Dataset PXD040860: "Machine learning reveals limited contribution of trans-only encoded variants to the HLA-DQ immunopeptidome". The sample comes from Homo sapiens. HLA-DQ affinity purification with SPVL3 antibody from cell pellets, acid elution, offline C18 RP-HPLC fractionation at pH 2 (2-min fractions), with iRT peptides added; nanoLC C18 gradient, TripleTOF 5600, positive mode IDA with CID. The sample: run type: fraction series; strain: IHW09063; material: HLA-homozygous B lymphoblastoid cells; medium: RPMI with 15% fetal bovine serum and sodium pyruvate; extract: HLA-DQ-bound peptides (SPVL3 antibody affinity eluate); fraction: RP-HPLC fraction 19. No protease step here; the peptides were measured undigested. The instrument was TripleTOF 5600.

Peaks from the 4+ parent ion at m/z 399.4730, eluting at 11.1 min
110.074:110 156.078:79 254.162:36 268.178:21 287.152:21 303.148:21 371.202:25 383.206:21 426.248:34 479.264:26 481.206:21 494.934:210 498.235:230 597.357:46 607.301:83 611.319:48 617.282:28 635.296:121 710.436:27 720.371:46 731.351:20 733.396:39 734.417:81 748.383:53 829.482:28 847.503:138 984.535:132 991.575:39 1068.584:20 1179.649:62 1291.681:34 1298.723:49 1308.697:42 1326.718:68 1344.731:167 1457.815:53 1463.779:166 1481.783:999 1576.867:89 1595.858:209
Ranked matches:
1. LPREDHLFRKFH [confident]
Modifications: none | Formula: C74H111N23O17 | Calculated monoisotopic mass: 1593.8528 Da | Intensity explained: 58% | Backbone bonds with an ion: 6 of 11 | Organism: Homo sapiens | Measured neutral mass: 1593.863 Da | Stretches of unproven order: P2-D5, F8-K10
Ion assignments: y1 156.08, y2 303.15, y5 734.42, y6 847.50, y11 1481.78, y11++++ 371.20, b5 611.32, b6 748.38, y11-H2O 1463.78, b4-NH3 479.26, b6-NH3 731.35, internal-PR 254.16, internal-PRE 383.21, internal-PRED 498.24, internal-PREDH 635.30, imm. H 110.07